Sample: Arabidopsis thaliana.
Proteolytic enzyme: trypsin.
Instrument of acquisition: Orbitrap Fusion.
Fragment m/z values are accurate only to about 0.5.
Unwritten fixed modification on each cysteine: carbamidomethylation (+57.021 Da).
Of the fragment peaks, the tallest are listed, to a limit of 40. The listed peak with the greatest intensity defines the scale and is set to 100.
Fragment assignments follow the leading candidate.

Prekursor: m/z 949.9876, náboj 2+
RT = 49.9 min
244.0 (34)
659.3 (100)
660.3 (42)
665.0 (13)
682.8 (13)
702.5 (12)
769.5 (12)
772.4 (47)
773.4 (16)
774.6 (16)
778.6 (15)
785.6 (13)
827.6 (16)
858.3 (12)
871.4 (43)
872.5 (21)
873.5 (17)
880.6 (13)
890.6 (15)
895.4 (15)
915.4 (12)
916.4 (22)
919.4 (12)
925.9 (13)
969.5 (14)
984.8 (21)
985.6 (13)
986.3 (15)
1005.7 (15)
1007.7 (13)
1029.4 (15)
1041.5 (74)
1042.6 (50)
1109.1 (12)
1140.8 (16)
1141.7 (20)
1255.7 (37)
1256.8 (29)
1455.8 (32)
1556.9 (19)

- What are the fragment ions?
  {"b2": 244.0, "y5": 659.3, "y5 iso1": 660.3, "y6": 772.4, "y6 iso1": 773.4, "b8": 858.3, "y7": 871.4, "y7 iso1": 872.5, "b9": 915.4, "y8": 984.8, "y9": 1041.5, "y9 iso1": 1042.6, "y10": 1140.8, "y11": 1255.7, "y11 iso1": 1256.8, "y13": 1455.8, "y14": 1556.9}

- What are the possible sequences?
  DQVTAEDVGIVIPNCLR
Confidence in the match: 99%

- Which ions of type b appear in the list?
  b2, b8 and b9.

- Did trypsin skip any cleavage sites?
  No missed sites.

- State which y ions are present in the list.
  y5, y6, y7, y8, y9, y10, y11, y13 and y14.

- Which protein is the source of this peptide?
  Magnesium-chelatase subunit ChlI-2, chloroplastic (CHLI2, Q5XF33), residues 376 to 392; it is shared, with other genes numbering 3.